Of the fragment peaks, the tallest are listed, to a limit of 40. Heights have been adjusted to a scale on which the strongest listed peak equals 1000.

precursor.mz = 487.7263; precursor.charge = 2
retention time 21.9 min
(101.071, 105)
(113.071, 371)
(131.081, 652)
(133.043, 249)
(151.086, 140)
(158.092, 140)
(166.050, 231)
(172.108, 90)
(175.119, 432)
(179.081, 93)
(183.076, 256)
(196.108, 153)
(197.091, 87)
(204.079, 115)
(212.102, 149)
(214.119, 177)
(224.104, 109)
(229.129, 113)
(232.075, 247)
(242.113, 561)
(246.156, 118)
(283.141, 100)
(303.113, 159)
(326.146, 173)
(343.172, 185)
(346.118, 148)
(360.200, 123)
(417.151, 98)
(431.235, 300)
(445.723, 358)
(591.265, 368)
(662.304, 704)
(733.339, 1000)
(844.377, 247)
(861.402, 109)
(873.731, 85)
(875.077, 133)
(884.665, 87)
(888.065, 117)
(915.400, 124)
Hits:
#1 [Acetyl]-AQAAC[Carbamidomethyl]ANAR | 99%
Modified residues: acetylation on the N-terminus and carbamidomethylation on C5 | Calculated monoisotopic mass: 973.4400 Da | Mass error: -2.0 ppm | Matched intensity: 62% | Bond coverage: 8 of 8 | Source protein: Mucin-5B (MUC5B, Q9HC84) | Residues: 593-601 | Protein's organism: Homo sapiens | Precursor neutral mass: 973.438 Da | Residues the ladder does not order: none
Annotation:
(101.071, 105) <imm(Q)>
(113.071, 371) <?>
(131.081, 652) <?>
(133.043, 249) <imm(C(cam))>
(151.086, 140) <?>
(158.092, 140) <y1-NH3>
(166.050, 231) <?>
(172.108, 90) <?>
(175.119, 432) <y1>
(179.081, 93) <?>
(183.076, 256) <?>
(196.108, 153) <?>
(197.091, 87) <?>
(204.079, 115) <internal-AC[Carbamidomethyl]-CO>
(212.102, 149) <?>
(214.119, 177) <a2>
(224.104, 109) <b2-H2O>
(229.129, 113) <y2-NH3>
(232.075, 247) <internal-AC[Carbamidomethyl]>
(242.113, 561) <b2>
(246.156, 118) <y2>
(283.141, 100) <?>
(303.113, 159) <internal-AAC[Carbamidomethyl]>
(326.146, 173) <?>
(343.172, 185) <y3-NH3>
(346.118, 148) <internal-C[Carbamidomethyl]AN>
(360.200, 123) <y3>
(417.151, 98) <?>
(431.235, 300) <y4>
(445.723, 358) <?>
(591.265, 368) <y5>
(662.304, 704) <y6>
(733.339, 1000) <y7>
(844.377, 247) <y8-NH3>
(861.402, 109) <y8>
(873.731, 85) <?>
(875.077, 133) <?>
(884.665, 87) <?>
(888.065, 117) <?>
(915.400, 124) <?>

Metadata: Origin (species): Homo sapiens. The digesting enzyme was trypsin. The peptide ions were fragmented by HCD.